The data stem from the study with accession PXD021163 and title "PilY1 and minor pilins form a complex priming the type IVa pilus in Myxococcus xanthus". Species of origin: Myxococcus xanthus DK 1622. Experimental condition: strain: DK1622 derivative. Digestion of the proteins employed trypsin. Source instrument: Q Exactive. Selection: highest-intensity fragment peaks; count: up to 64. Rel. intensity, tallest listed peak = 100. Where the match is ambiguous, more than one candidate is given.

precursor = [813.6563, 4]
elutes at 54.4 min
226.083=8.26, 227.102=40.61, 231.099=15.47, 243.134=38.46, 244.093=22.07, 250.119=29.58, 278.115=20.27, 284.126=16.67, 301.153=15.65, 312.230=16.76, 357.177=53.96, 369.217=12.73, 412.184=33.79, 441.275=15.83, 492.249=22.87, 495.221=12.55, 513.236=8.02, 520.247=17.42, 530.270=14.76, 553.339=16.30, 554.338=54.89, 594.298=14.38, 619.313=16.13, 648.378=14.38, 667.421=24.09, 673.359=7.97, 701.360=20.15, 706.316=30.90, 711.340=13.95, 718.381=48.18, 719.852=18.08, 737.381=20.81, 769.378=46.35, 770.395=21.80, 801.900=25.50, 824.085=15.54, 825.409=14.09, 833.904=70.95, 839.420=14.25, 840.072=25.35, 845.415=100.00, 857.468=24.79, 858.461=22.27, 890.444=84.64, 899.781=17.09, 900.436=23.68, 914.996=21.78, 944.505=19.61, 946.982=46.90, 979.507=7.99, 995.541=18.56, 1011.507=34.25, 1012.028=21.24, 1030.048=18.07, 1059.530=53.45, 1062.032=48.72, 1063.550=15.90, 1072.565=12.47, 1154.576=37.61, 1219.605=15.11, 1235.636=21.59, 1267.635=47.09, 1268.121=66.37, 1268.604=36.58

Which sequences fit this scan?
VVLENYPEGQTELLEVQNHPQKPEM(ox)GTR, probability 0.99

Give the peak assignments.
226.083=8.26 EN-18 internal, 227.102=40.61 PE internal, 231.099=15.47 TE internal, 243.134=38.46 LE internal, 244.093=22.07 EN internal, 250.119=29.58 NY-28 internal, 278.115=20.27 NY internal, 284.126=16.67 PEG internal, 301.153=15.65 n/a, 312.230=16.76 b3, 357.177=53.96 LEN internal, 369.217=12.73 n/a, 412.184=33.79 PEGQ internal, 441.275=15.83 b4, 492.249=22.87 n/a, 495.221=12.55 n/a, 513.236=8.02 PEGQT internal, 520.247=17.42 n/a, 530.270=14.76 y9^2, 553.339=16.30 n/a, 554.338=54.89 n/a, 594.298=14.38 n/a, 619.313=16.13 n/a, 648.378=14.38 n/a, 667.421=24.09 n/a, 673.359=7.97 n/a, 701.360=20.15 b6-17, 706.316=30.90 y6, 711.340=13.95 y12-17^2, 718.381=48.18 b6, 719.852=18.08 y12^2, 737.381=20.81 y13-64^2, 769.378=46.35 y13^2, 770.395=21.80 n/a, 801.900=25.50 n/a, 824.085=15.54 n/a, 825.409=14.09 n/a, 833.904=70.95 y14^2, 839.420=14.25 n/a, 840.072=25.35 n/a, 845.415=100.00 y22^3, 857.468=24.79 n/a, 858.461=22.27 n/a, 890.444=84.64 y15^2, 899.781=17.09 y23^3, 900.436=23.68 n/a, 914.996=21.78 y16-64^2, 944.505=19.61 n/a, 946.982=46.90 y16^2, 979.507=7.99 y17-64^2, 995.541=18.56 n/a, 1011.507=34.25 y17^2, 1012.028=21.24 n/a, 1030.048=18.07 n/a, 1059.530=53.45 y9, 1062.032=48.72 y18^2, 1063.550=15.90 n/a, 1072.565=12.47 n/a, 1154.576=37.61 y20^2, 1219.605=15.11 n/a, 1235.636=21.59 n/a, 1267.635=47.09 y22^2, 1268.121=66.37 n/a, 1268.604=36.58 n/a

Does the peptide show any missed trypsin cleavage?
There are none.

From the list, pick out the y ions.
y6, y9, y12, y13, y14, y15, y16, y17, y18, y20, y22 and y23.

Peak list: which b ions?
b3, b4 and b6.